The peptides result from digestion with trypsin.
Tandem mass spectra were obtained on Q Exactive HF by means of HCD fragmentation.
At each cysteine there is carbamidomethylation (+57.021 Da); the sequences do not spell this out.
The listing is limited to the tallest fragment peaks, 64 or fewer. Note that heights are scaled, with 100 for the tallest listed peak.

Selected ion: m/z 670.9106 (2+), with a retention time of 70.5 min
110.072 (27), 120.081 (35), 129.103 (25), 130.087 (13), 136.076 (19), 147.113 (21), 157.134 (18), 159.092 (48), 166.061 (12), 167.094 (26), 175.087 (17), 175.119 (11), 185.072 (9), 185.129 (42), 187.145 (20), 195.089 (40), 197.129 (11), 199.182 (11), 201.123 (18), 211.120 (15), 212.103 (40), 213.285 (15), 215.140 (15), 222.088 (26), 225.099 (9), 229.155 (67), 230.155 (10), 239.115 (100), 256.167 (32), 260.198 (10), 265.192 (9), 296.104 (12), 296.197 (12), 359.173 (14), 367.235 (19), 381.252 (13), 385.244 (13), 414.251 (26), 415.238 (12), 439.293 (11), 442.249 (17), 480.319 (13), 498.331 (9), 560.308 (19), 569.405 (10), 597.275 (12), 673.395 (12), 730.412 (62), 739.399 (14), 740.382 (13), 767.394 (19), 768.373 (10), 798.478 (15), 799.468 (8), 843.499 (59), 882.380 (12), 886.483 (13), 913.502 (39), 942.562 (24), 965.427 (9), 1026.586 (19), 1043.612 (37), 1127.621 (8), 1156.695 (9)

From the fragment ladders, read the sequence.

The precursor has m/z 670.9106 and charge 2+, which gives a neutral mass of 1339.807 Da.

y ions, from the C-terminus, starting at water plus a proton (19.018):
y1 147.113: +128.095 = K
y2 260.198: +113.085 = L/I
y? 560.308: +300.110 = possibly H + Y, or N + W
y? 673.395: +113.087 = L/I
y? 730.412: +57.017 = G
y? 843.499: +113.087 = L/I
y? 942.562: +99.063 = V
y? 1043.612: +101.050 = T
y? 1156.695: +113.083 = L/I
Spacing between the final y ion and MH+: 184.12 = possibly A + L/I

With a proton (1.007) as the starting point, the b ladder from the N-terminus reads:
b2 185.129: +184.122 = possibly A + L/I
b? 498.331: +313.202 = a stretch that the mass alone does not identify

The steps fix [184.122]LTVLGL[300.110]LK, where a mass stands for residues that they leave open. Each L may be isoleucine.

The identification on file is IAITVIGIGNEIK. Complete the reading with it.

IA accounts for the 184.122 gap (calc. 184.121).
GNE accounts for the 300.110 gap (calc. 300.107).
Total: 1339.808 Da calculated, 1339.807 Da from the precursor.

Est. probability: 99%
Peak assignments: 129.103 [y1-18], 130.087 [y1-17], 147.113 [y1], 157.134 [a2], 185.129 [b2], 260.198 [y2], 381.252 [b4-18], 385.244 [internal AITV], 480.319 [b5-18], 498.331 [b5], 560.308 [y5], 673.395 [y6], 730.412 [y7], 843.499 [y8], 942.562 [y9], 1026.586 [y10-17], 1043.612 [y10], 1156.695 [y11]